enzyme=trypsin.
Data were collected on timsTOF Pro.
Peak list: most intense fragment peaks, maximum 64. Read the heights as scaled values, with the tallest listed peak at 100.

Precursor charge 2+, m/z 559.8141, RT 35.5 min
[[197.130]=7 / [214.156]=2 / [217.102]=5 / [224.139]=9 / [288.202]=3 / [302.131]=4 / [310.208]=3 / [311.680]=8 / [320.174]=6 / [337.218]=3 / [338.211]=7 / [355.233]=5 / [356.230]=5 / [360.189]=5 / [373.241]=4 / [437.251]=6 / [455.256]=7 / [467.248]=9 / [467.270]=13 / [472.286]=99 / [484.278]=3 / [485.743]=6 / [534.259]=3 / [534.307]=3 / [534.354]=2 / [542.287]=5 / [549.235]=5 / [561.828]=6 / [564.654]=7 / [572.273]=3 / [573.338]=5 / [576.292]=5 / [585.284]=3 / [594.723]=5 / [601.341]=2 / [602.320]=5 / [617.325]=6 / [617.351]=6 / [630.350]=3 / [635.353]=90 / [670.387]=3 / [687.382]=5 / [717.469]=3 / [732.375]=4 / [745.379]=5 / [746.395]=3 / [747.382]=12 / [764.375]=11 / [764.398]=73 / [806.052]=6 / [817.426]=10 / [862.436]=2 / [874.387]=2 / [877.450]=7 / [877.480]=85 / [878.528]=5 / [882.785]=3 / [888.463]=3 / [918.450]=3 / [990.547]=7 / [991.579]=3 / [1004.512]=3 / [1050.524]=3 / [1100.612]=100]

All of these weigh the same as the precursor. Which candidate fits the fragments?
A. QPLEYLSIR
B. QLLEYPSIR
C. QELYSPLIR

Answer: B
Matched b and y ions per candidate: 2 for A, 8 for B and 3 for C.

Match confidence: 99%
Ions assigned: 288.202 = y2, 472.286 = y4, 635.353 = y5, 764.398 = y6, 877.480 = y7, 990.547 = y8, 355.233 = b3, 484.278 = b4, 455.256 = y4-NH3, 617.351 = y5-H2O, 746.395 = y6-H2O, 224.139 = b2-H2O, 337.218 = b3-H2O, 338.211 = b3-NH3, 467.248 = b4-NH3, 214.156 = a2